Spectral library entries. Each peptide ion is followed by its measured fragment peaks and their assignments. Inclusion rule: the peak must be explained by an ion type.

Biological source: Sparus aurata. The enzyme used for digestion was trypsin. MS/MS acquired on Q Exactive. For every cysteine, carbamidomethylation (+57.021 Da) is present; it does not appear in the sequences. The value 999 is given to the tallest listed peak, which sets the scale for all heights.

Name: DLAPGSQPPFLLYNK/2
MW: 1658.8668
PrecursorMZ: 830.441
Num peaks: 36
120.080 315 F immonium
127.086 51 internal PG-28
129.102 275 y1-18
130.086 129 y1-17
136.075 279 Y immonium
141.101 54 internal AP-28
147.112 168 y1
155.081 185 internal PG
169.096 52 internal AP
201.122 488 a2
216.097 55 internal SQ
224.102 63 internal PGS-18
226.117 73 internal QP
229.117 511 b2
242.112 149 internal PGS
244.128 61 y2-17
261.154 167 y2
300.154 88 b3
342.177 125 internal PPF
370.170 393 internal PGSQ
424.217 159 y3
455.262 93 internal PPFL
496.281 88 y8^2+
537.300 136 y4
568.349 86 internal PPFLL
650.384 57 y5
672.355 45 y12-17^2+
680.862 335 y12^2+
731.409 73 internal PPFLLY
894.503 100 y7
974.538 87 y8-17
991.555 999 y8
1102.589 56 y9-17
1206.641 49 y10
1263.664 85 y11
1360.721 143 y12
Match probability: 0.99

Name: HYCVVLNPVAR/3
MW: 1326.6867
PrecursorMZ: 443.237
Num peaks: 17
110.071 516 H immonium
136.075 182 Y immonium
175.118 818 y1
221.641 449 y4^2+
246.155 214 y2
273.133 173 a2
301.128 496 b2
345.222 334 y3
425.247 153 y4-17
461.157 492 b3
532.231 177 a4
539.289 132 y5-17
556.317 640 y5
560.225 999 b4
631.298 160 a5
659.293 663 b5
669.399 401 y6
Match probability: 0.99

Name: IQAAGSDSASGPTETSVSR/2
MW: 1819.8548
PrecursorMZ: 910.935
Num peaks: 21
158.091 95 y1-17
175.118 154 y1
200.101 138 internal QA
214.154 119 a2
225.122 136 b2-17
242.148 999 b2
262.149 155 y2
313.185 625 b3
384.222 104 b4
549.297 240 y5
678.339 150 y6
876.434 421 y8
933.457 644 y9
1020.489 867 y10
1091.524 305 y11
1178.559 485 y12
1293.579 310 y13
1380.614 187 y14
1437.631 722 y15
1508.668 516 y16
1579.704 627 y17
Match probability: 0.99

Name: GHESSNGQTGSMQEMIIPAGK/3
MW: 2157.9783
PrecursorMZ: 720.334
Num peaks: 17
195.086 88 b2
204.133 188 y2
226.117 138 internal PAG
275.169 107 y3
324.128 62 b3
354.211 56 y4-18
372.222 999 y4
485.305 157 y5
598.390 85 y6
669.254 68 b7
729.428 107 y7
797.313 126 b8
858.472 93 y8
894.377 187 b17^2+
898.362 61 b9
1024.405 60 b11-18
1042.413 57 b11
Match probability: 0.99

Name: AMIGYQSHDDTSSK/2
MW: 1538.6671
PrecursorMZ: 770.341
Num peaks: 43
110.071 108 H immonium
129.102 283 y1-18
130.086 129 y1-17
136.075 225 Y immonium
147.112 248 y1
175.089 633 a2
193.096 97 internal GY-28
203.084 999 b2
216.097 59 internal QS
216.134 68 y2-18
221.091 59 internal GY
234.144 233 y2
292.128 100 internal YQ
302.152 50 internal MIG
316.168 102 b3
321.175 120 y3
373.189 190 b4
395.172 49 y7^2+
422.222 279 y4
494.204 55 y9-17^2+
508.254 51 a5
536.250 82 b5
537.248 188 y5
584.246 101 y10^2+
603.751 58 y11-18^2+
604.244 88 y11-17^2+
612.756 480 y11^2+
652.277 206 y6
660.790 68 y12-17^2+
669.300 392 y12^2+
734.816 100 y13^2+
789.334 273 y7
858.352 57 y8-18
876.364 599 y8
986.407 78 b9-17
987.394 218 y9-17
1004.425 272 y9
1118.444 86 b10
1167.485 185 y10
1206.485 81 y11-18
1224.506 565 y11
1337.587 143 y12
1338.593 161 y12 isotope
Match probability: 0.99